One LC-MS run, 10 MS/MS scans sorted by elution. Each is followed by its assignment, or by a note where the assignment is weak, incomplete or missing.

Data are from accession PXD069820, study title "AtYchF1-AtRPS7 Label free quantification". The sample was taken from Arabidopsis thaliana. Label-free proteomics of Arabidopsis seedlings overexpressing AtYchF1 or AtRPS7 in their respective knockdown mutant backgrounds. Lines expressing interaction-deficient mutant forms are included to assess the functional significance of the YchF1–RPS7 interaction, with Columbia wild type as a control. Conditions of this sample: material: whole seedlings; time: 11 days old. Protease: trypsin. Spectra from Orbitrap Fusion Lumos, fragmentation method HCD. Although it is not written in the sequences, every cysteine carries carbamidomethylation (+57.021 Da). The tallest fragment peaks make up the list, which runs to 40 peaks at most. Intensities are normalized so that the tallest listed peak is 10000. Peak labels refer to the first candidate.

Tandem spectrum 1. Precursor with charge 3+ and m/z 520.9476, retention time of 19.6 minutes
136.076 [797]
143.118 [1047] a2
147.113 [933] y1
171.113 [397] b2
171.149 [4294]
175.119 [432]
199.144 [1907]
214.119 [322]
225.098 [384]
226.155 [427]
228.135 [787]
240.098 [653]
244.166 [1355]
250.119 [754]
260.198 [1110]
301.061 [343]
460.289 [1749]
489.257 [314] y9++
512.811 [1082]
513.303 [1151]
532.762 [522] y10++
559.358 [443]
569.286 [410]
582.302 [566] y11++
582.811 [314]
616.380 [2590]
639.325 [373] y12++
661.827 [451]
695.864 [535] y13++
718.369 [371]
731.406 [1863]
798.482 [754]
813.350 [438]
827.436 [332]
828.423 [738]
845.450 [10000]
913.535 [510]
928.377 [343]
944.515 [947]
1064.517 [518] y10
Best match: GILNVSAEDKTTGQK
Posterior probability: 85%
Close rivals: none of these (prob. 15%)
Precursor mass error: +3.5 ppm
Stretches of unproven order: G1-I2, A7-Q14

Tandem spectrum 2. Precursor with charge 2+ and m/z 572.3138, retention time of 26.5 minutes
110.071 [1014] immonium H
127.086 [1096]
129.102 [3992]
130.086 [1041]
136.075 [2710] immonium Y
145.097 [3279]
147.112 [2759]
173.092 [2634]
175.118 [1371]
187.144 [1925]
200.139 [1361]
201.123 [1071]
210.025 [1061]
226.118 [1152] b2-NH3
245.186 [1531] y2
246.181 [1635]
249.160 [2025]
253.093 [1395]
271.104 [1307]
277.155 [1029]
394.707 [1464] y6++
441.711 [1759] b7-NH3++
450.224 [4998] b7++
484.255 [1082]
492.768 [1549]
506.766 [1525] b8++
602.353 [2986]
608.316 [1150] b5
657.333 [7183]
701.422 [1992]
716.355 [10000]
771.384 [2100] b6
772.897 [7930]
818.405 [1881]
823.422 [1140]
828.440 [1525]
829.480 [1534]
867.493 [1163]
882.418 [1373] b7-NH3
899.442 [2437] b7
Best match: NKLDHYQIL
Posterior probability: 95%
Precursor mass error: +4.1 ppm
Stretches of unproven order: N1-L3, D4-H5

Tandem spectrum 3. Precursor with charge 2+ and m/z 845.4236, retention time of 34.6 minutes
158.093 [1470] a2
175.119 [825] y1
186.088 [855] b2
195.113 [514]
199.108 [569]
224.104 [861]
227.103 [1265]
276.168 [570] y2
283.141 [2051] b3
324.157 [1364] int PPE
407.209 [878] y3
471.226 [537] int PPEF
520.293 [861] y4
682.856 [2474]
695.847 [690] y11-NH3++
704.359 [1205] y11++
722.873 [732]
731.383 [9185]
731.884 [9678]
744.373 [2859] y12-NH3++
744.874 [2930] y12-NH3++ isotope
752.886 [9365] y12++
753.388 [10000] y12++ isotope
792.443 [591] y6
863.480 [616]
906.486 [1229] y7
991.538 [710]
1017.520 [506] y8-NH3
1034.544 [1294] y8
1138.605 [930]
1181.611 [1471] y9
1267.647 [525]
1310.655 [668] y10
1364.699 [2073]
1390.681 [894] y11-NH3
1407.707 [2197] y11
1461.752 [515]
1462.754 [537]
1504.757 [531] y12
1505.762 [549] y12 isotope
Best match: NAPPEFQNTK[Carbamyl]LMTR
Posterior probability: 85%
Close rivals: none of these (prob. 15%)
Precursor mass error: +1.3 ppm
Protein's organism: Arabidopsis thaliana
Stretches of unproven order: N1-A2, T9-K10

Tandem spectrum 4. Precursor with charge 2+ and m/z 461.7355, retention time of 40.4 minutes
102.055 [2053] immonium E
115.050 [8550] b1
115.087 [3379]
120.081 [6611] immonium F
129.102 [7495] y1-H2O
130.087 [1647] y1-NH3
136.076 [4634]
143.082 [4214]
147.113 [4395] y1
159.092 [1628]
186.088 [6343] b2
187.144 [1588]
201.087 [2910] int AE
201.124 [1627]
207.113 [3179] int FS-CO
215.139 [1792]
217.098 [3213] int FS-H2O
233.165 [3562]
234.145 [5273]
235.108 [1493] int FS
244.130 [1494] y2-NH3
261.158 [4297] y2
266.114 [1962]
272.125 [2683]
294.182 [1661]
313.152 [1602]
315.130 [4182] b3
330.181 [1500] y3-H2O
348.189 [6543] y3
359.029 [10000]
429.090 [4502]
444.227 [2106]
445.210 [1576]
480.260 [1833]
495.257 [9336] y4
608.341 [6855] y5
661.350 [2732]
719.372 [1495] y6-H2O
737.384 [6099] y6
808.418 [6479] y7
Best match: [Carbamyl]-AAEIFSNK
Posterior probability: 90%
Precursor mass error: +0.9 ppm
Stretches of unproven order: none

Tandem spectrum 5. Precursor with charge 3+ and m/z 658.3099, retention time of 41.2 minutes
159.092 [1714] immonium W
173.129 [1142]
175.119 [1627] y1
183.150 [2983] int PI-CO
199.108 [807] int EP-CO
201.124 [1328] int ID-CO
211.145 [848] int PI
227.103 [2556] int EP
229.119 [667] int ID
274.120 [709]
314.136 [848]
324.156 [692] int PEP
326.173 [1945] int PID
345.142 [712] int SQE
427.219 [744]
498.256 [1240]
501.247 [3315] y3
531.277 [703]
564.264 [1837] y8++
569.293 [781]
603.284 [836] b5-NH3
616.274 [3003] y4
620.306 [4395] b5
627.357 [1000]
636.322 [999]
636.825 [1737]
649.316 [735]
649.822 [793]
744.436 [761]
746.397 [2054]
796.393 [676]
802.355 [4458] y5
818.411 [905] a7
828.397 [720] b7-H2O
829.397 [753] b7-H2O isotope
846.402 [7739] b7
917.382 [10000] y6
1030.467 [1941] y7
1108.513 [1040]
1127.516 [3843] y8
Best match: KFSQEPEPIDWDYYR
Posterior probability: 99%
Precursor mass error: +3.8 ppm
Stretches of unproven order: K1-E5, P6-E7

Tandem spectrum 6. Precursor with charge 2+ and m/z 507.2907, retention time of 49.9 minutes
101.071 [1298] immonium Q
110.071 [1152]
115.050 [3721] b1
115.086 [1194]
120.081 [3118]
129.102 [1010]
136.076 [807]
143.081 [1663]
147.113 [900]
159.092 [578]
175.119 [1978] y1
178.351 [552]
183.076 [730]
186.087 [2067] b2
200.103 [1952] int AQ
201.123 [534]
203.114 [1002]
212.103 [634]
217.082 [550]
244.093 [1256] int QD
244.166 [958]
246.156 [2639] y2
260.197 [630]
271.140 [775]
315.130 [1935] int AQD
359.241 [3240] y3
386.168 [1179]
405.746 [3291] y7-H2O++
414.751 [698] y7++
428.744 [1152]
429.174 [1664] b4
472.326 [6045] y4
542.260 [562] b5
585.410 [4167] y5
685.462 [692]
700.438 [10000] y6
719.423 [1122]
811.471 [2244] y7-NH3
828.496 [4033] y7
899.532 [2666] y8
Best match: [Carbamyl]-AAQDILLAR
Posterior probability: 90%
Precursor mass error: +0.3 ppm
Protein's organism: Arabidopsis thaliana
Stretches of unproven order: none

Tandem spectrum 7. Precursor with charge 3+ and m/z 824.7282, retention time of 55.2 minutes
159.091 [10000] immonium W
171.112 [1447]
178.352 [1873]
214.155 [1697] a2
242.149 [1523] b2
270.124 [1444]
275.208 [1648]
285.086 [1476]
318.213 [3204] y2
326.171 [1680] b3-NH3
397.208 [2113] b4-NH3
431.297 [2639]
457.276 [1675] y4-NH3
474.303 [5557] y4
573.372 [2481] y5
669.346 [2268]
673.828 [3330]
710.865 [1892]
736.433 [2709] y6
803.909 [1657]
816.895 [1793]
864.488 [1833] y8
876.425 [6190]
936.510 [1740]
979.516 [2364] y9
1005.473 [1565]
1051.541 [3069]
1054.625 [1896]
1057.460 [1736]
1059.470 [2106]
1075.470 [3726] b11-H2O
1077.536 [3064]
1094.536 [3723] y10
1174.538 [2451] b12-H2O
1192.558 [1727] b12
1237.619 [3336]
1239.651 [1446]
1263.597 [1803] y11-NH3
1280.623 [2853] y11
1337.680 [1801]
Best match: QLTAFGSDDGTVWDDGAYVGVK[Carbamyl]K
Posterior probability: 40%
Close rivals: none of these (prob. 60%)

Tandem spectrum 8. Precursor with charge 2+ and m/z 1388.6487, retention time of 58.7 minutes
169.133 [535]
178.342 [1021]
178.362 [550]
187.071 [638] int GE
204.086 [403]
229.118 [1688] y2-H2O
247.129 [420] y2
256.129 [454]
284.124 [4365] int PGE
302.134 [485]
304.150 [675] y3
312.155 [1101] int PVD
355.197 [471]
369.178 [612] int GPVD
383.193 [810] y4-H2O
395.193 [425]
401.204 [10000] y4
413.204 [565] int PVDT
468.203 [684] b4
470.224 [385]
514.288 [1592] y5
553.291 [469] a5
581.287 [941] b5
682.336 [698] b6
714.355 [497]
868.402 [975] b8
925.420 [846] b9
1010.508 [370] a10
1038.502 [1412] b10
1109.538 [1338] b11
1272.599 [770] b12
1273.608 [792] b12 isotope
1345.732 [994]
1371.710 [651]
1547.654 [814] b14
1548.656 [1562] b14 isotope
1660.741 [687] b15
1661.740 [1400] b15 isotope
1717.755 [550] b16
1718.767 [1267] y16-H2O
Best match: CVAHLTGEGIAYCDLGPVDTMLPGEV via the M+2 peak
Posterior probability: 99%
Stretches of unproven order: C1-H4, G7-E8, C13-D14, P17-M21, E25-V26

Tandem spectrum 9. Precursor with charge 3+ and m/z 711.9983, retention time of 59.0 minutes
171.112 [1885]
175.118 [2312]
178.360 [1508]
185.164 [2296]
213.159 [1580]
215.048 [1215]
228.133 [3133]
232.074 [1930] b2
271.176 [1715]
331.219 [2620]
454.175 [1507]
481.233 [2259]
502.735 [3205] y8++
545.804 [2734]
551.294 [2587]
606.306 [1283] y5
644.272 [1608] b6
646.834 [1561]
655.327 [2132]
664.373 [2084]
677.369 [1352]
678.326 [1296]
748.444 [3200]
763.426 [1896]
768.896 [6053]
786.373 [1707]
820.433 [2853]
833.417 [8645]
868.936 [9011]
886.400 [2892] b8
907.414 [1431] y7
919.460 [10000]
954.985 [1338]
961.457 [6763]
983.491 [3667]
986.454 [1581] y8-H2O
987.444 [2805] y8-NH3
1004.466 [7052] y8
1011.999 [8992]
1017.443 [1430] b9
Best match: ACPTDVLEMIPWDGCK[Carbamyl]AK
Posterior probability: 35%
Close rivals: none of these (prob. 65%)

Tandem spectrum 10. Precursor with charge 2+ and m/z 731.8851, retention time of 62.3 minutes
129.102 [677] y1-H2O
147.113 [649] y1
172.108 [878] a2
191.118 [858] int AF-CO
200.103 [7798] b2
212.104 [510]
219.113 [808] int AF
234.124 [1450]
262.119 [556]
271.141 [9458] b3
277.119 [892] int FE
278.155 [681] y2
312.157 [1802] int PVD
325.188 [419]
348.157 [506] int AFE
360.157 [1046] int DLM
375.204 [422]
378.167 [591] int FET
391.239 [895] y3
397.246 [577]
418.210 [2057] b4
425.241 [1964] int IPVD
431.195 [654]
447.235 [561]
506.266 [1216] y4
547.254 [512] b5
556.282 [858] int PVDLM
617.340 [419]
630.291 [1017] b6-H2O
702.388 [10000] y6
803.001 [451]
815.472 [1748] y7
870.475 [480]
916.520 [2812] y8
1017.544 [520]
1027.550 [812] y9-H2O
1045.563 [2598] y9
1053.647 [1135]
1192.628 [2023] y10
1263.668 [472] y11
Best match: [Carbamyl]-GVAFETIPVDLMK
Posterior probability: 90%
Precursor mass error: +1.3 ppm
Protein's organism: Arabidopsis thaliana
Stretches of unproven order: G1-V2, P8-V9